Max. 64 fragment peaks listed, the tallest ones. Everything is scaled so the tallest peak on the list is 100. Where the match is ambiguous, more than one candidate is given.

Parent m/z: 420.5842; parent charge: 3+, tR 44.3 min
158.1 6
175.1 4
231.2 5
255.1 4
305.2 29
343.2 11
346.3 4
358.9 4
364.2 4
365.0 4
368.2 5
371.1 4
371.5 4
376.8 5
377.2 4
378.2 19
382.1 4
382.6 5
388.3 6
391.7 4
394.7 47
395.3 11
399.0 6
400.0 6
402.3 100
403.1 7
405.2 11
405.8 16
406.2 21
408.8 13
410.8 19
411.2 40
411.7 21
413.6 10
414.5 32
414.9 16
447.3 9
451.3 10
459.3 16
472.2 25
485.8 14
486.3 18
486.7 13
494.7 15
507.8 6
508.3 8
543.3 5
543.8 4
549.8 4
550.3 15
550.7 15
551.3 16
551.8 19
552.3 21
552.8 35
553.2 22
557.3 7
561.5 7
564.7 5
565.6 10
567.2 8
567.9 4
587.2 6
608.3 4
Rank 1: [TMTpro]-RLVDEAPR (0.98)
Molecular formula: C48[13C]7H95N15[15N]2O16; Calculated mass: 1258.7318 Da; Share of listed intensity explained: 18%; Backbone bonds with an ion: 5 of 7; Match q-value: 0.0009
Fragment ions:
175.1 y1
343.2 y3
394.7 b4^2
414.5 parent-H2O^3
459.3 b5^2
472.2 y4
494.7 b6^2
587.2 y5

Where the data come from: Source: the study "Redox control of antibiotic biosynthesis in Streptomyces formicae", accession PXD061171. Derived from Streptomyces formicae. Recorded for this sample: material: whole-cell biomass; medium: SFM agar; time: 5 days growth. Proteins were digested with trypsin. Acquired on Orbitrap Eclipse with CID. Expect fragment mass errors of up to 0.5 m/z.